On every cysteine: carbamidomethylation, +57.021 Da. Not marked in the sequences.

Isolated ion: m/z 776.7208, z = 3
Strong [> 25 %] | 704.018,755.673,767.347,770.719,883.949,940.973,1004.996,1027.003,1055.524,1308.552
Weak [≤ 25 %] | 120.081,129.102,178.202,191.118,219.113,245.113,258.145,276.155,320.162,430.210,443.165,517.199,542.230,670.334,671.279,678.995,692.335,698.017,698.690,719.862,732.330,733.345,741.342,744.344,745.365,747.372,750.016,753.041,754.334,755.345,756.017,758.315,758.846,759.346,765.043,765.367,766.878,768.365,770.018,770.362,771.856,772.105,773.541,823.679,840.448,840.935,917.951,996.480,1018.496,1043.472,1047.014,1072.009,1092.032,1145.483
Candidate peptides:
1. AFTQNSQLFQHQRIHTDEK (prob. 0.90)
Modified residues: none | Formula: C101H154N32O32 | Backbone bonds with an ion: 7 of 18 | Measured neutral mass: 2327.141 Da | Order taken from the database: S6-L8, F9-D17, E18-K19
What each peak is:
immonium F: 120.081
y1-H2O: 129.102
a2: 191.118
b2: 219.113
y2-H2O: 258.145
y2: 276.155
b3: 320.162
b4-H2O: 430.210
y16+++: 670.334
y17+++: 704.018
y11++: 719.862
y18+++: 753.041
b7-H2O: 759.346
p-H2O+++: 770.719
y14++: 883.949
y15++: 940.973
y16-NH3++: 996.480
y16++: 1004.996
b17-NH3++: 1018.496
b17++: 1027.003
y17-NH3++: 1047.014
y17++: 1055.524

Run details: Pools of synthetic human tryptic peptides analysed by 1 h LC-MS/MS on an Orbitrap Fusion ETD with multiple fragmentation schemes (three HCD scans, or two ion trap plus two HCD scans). Sample details: run type: standard. Peptide fragmentation: HCD. These are synthetic peptides, not a digest.